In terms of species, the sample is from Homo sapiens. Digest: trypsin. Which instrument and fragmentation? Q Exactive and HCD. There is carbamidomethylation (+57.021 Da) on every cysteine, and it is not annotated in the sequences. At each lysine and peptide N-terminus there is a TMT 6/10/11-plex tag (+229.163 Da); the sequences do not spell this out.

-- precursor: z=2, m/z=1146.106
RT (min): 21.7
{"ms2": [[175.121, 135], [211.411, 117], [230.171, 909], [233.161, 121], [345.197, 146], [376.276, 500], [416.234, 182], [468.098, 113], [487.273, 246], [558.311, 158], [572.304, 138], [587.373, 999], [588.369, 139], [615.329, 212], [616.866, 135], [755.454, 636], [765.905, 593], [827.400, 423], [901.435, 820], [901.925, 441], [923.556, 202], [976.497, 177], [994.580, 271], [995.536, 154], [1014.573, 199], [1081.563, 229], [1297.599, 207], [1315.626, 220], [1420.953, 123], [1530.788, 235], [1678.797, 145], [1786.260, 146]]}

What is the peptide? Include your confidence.
DAAAGPDVGAAGDAPAPAPNK (firm, 99%)

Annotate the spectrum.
{"376.276": "y1", "587.373": "y3", "755.454": "y5", "923.556": "y7", "994.580": "y8", "345.197": "b1", "416.234": "b2", "487.273": "b3", "558.311": "b4", "615.329": "b5", "827.400": "b7", "1297.599": "b13", "230.171": "intact tag"}

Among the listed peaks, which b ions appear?
b1, b2, b3, b4, b5, b7 and b13.